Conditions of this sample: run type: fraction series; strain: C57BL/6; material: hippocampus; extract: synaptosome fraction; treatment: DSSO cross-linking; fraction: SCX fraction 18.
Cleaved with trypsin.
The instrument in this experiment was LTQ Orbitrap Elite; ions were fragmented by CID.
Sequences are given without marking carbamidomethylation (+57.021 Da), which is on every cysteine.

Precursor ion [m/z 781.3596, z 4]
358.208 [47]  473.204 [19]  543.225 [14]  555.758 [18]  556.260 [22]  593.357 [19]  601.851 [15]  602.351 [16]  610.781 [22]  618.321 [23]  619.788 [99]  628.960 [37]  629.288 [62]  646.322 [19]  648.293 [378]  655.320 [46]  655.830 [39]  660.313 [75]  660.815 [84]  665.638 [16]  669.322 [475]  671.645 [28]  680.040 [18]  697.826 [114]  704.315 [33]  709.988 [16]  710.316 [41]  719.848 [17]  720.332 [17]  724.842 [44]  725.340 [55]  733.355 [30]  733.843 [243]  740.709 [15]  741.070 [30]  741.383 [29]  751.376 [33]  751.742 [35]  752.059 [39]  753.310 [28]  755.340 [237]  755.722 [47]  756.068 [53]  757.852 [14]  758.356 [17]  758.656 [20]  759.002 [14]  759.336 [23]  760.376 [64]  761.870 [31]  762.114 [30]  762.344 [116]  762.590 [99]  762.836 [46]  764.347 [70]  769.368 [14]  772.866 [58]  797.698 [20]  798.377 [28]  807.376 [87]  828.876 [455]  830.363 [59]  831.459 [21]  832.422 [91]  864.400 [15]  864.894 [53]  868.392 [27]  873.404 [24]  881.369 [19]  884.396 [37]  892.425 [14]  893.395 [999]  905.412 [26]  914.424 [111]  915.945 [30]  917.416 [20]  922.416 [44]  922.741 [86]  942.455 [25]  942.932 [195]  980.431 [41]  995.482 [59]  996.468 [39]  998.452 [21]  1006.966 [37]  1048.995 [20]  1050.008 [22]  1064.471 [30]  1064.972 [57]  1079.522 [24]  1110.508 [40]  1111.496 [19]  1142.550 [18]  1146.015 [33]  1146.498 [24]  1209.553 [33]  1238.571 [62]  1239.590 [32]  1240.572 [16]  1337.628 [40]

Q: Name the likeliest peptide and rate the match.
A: KTQPYDVYDQVEFDVPIGSRGDCYDR
Conf.: high
Alternatives: none

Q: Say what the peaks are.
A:
543.225	y9(2+)
648.293	y11(2+) +PI
697.826	y12(2+) +V
755.340	y13(2+) +D
828.876	y14(2+) +F
893.395	y15(2+) +E
942.932	y16(2+) +V
628.960	y16(3+)
1006.966	y17(2+) +Q
671.645	y17(3+)
1064.471	y18(2+) +D
709.988	y18(3+)
1146.015	y19(2+) +Y
764.347	y19(3+)
922.416	y23(3+)
358.208	b3 +KTQ
618.321	b5 +PY
733.355	b6 +D
832.422	b7 +V
995.482	b8 +Y
1110.508	b9 +D
555.758	b9(2+)
1238.571	b10 +Q
619.788	b10(2+)
1337.628	b11 +V
669.322	b11(2+)
733.843	b12(2+) +E
807.376	b13(2+) +F
864.894	b14(2+) +D
914.424	b15(2+) +V
884.396	y15-18(2+)
998.452	y17-17(2+)
610.781	b10-18(2+)
660.313	b11-18(2+)
660.815	b11-17(2+)
724.842	b12-18(2+)
725.340	b12-17(2+)
798.377	b13-18(2+)
905.412	b15-18(2+)
753.310	int. PYDVYD
556.260	b9(2+) 13C
710.316	y18(3+) 13C
1064.972	y18(2+) 13C

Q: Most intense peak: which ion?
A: The signal at m/z 893.395 corresponds to y15(2+), namely the last 15 residues (EFDVPIGSRGDCYDR), charge 2+.

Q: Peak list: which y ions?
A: y9, y11, y12, y13, y14, y15, y16, y17, y18, y19 and y23.

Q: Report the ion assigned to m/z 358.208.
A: m/z: 358.208 | Ion: b3 | Description: the first 3 residues (KTQ), charge 1+